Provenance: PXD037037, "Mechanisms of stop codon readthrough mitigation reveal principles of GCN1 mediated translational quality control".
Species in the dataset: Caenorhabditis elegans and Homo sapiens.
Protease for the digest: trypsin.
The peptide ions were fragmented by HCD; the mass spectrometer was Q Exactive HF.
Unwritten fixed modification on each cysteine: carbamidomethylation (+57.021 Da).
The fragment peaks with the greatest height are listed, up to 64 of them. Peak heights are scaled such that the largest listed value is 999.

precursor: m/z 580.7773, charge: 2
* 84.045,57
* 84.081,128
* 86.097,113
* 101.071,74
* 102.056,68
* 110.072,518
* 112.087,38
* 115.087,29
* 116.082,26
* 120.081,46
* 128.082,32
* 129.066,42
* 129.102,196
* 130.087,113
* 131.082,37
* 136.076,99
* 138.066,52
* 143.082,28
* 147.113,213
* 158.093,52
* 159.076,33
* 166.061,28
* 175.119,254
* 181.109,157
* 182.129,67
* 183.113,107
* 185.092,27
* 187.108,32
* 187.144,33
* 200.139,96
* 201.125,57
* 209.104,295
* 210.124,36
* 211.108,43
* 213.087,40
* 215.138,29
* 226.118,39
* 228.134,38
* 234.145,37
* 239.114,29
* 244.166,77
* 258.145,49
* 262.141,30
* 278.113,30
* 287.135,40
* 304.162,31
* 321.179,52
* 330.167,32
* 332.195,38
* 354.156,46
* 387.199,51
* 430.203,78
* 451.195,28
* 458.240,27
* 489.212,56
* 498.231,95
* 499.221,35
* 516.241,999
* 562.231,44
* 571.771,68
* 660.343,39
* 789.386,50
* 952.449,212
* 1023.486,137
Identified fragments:
ion	m/z
Imm-E-H2O	84.045
Imm-E	102.056
Imm-H	110.072
Imm-R-NH3	112.087
Imm-Y	136.076
y1-NH3	158.093
y1	175.119
a2	181.109
b2	209.104
b3-H2O	354.156
prec-H2O(2+)	571.771
y6	660.343
y7	789.386
y8	952.449
y9	1023.486
Top candidate: HAYETNNVGR
Certainty: 99%
Competing matches: none in contention
Error: +2.6 ppm
Intensity explained: 36%
Cleavages seen: 5 of 9
From protein: Complex I assembly factor TIMMDC1, mitochondrial (CELE_Y38F2AR.3, I2HAE1)
Protein positions: 109-118
Neutral mass: 1159.540 Da